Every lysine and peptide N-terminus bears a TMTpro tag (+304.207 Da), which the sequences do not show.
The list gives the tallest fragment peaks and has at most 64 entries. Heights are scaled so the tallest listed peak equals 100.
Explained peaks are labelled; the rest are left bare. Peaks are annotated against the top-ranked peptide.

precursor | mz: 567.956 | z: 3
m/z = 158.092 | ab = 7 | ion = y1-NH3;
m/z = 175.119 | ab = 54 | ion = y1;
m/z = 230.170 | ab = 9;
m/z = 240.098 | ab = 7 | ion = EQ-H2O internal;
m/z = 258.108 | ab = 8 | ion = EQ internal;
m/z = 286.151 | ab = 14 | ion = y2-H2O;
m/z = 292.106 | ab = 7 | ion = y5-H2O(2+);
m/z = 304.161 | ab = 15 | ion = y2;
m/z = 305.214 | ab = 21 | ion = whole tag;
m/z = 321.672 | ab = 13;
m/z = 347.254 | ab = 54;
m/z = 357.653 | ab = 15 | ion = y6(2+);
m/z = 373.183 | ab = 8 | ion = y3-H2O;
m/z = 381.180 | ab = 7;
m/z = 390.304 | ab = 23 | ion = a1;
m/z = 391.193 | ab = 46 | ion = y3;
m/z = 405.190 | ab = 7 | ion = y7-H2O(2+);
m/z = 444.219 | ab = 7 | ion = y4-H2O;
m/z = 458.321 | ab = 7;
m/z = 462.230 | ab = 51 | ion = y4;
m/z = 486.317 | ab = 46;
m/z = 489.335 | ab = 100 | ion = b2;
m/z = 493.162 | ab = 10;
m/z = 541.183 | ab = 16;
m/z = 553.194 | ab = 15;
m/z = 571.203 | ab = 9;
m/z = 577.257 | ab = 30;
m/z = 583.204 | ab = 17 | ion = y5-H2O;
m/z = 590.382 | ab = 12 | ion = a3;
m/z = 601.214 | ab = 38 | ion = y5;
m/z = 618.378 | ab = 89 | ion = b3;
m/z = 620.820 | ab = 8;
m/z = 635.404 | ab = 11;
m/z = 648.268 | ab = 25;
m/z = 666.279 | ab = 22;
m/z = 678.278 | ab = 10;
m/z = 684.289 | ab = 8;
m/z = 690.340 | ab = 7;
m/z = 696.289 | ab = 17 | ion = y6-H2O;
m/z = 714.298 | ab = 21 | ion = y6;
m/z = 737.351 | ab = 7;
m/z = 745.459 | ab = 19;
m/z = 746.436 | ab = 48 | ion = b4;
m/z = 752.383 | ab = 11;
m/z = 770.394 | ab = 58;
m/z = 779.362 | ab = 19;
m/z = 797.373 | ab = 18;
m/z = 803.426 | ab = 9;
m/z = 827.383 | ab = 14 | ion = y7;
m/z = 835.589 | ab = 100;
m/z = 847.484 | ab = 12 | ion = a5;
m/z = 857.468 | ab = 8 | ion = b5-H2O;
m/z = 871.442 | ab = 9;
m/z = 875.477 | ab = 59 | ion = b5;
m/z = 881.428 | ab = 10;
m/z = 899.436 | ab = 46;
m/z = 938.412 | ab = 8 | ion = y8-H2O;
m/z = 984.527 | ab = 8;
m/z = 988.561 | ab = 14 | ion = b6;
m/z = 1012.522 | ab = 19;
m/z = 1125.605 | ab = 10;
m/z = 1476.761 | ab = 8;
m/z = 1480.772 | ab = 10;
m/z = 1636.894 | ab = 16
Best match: IAEQELLDASER, carrying an aluminium ion in place of three protons (+23.958 Da) at an undetermined site
Est. probability: 0.90
Close rivals: n/a

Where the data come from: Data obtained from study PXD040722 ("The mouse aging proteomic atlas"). The analysed material came from Mus musculus. Recorded for this sample: strain: C57BL/6J; genotype: wild type; mixed in run: ages 6, 15, 24 and 30 months. enzyme=trypsin. MS used: Orbitrap Fusion Lumos.